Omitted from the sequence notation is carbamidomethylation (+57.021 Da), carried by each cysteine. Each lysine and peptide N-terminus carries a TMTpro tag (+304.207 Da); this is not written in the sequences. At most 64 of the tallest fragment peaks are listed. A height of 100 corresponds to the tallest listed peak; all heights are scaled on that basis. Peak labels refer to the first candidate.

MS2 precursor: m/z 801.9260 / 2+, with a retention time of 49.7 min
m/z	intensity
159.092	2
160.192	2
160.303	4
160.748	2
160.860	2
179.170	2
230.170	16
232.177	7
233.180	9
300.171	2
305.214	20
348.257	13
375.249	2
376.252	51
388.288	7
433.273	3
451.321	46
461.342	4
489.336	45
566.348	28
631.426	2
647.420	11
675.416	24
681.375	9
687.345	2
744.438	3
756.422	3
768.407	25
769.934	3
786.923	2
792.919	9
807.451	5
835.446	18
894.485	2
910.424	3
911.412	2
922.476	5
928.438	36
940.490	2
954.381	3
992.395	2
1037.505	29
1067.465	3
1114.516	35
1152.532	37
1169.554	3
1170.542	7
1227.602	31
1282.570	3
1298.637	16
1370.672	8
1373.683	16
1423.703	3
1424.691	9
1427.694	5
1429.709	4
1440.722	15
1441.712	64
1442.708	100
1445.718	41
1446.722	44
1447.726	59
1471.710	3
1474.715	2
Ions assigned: y1 +K (451.321), y2 +D (566.348), y3 +D (681.375), y4 +S (768.407), y5 +C (928.438), y6 +W (1114.516), y7 +L (1227.602), b1 +A (376.252), b2 +L (489.336), b3 +W (675.416), b4 +C (835.446), b5 +S (922.476), b6 +D (1037.505), b7 +D (1152.532), y5-H2O (910.424), y5-NH3 (911.412), a1 (348.257), a2 (461.342), a3 (647.420), a4 (807.451), a5 (894.485), parent-H2O(2+) (792.919), internal LW (300.171), immonium W (159.092), tag ion (305.214)
Interpretation: ALWCSDDK
Estimated confidence: 99%
Precursor error: +0.4 ppm | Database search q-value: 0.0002 | From protein: Serine-threonine kinase receptor-associated protein (Strap, Q9Z1Z2) | Organism: Mus musculus | Residues whose order the peaks leave open: none

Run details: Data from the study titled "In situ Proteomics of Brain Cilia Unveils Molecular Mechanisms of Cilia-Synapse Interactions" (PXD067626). Species of origin: Mus musculus. Experimental condition: extract: streptavidin-enriched biotinylated proteins; fraction: fraction 6. Digested with trypsin. Ion dissociation was performed by HCD.